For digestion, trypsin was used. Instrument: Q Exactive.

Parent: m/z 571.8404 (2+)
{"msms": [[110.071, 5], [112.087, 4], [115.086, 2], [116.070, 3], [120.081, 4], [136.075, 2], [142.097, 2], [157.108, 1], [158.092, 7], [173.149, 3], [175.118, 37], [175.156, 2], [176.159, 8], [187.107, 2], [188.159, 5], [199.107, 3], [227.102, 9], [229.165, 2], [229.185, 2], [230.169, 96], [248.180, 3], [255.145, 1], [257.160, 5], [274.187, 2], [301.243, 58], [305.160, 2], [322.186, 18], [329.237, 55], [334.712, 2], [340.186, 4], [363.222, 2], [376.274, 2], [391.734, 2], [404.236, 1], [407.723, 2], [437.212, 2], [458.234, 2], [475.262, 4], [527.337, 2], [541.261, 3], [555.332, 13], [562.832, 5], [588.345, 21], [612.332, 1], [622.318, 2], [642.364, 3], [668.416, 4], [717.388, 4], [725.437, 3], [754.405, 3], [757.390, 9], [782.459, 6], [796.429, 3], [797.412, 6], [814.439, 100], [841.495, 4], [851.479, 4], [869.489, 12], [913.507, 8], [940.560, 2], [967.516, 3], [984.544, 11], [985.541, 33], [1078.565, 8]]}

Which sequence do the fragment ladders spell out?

The precursor's neutral mass is 1141.666 Da, given m/z 571.8404 and charge 2+.

y series, read from the C-terminus, starting from water plus a proton (19.018):
y1 175.118: +156.100 = R
y2 274.187: +99.069 = V
y(n) 475.262: +201.075 = maybe N + S; order not shown
y(n) 588.345: +113.083 = L/I
y(n) 717.388: +129.043 = E
y(n) 814.439: +97.051 = P
Last y -> MH+ (whole peptide): 328.23 = V with the terminal +229.16

b series from the N-terminal end, starting value H+ (1.007):
b1 329.237: +328.230 = V with the terminal +229.16
b3 555.332: +226.095 = maybe E + P; order not shown
b4 668.416: +113.084 = L/I
b5 725.437: +57.021 = G
b6 782.459: +57.022 = G
b7 869.489: +87.030 = S
Gap between the last b ion and the whole peptide (MH+, less water): 255.17 = maybe R + V; order not shown

It matches [+229.1629]-VPELGGSVR, which is 1141.666 Da by calculation. Caveat: nothing in these steps tells L from I.

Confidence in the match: 99%
Identified fragments:
112.087: imm(R-NH3)
157.108: y1-H2O
158.092: y1-NH3
175.118: y1
187.107: internal SV
199.107: internal PE-CO
227.102: internal PE
230.169: intact tag
257.160: y2-NH3
274.187: y2
301.243: a1
329.237: b1
340.186: internal PEL
407.723: y8 2+
458.234: y5-NH3
475.262: y5
527.337: a3
541.261: internal PELGGS
555.332: b3
562.832: p-H2O 2+
588.345: y6
668.416: b4
717.388: y7
725.437: b5
782.459: b6
796.429: y8-H2O
797.412: y8-NH3
814.439: y8
841.495: a7
851.479: b7-H2O
869.489: b7